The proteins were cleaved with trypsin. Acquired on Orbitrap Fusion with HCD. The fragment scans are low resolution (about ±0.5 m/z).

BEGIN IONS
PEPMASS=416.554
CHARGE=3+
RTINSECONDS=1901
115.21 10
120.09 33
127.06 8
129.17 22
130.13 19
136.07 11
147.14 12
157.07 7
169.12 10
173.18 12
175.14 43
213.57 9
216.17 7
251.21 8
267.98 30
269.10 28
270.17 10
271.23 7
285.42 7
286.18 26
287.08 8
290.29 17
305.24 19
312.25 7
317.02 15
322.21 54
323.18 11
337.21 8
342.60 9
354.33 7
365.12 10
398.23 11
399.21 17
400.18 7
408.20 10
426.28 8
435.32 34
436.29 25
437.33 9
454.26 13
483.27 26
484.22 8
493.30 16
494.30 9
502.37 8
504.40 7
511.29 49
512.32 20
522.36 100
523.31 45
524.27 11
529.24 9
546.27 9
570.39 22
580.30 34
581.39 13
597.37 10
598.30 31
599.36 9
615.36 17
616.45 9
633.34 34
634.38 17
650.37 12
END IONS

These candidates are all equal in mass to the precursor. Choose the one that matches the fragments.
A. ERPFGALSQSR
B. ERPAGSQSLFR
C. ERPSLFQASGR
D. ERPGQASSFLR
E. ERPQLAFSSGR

Best fit: B
Matches among the b and y ions: 3 for A, 9 for B, 2 for C, 5 for D and 4 for E.

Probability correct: 0.99
Annotation: 522.36 y4; 322.21 y2; 511.29 b5; 523.31 y4 M+1; 175.14 y1; 435.32 y3; 120.09 immonium F; 598.30 b6; 286.18 b2; 512.32 b5 M+1; 493.30 b5-H2O; 454.26 b4; 650.37 y5; 599.36 b6 M+1; 426.28 a4; 504.40 y4-H2O; 157.07 y1-H2O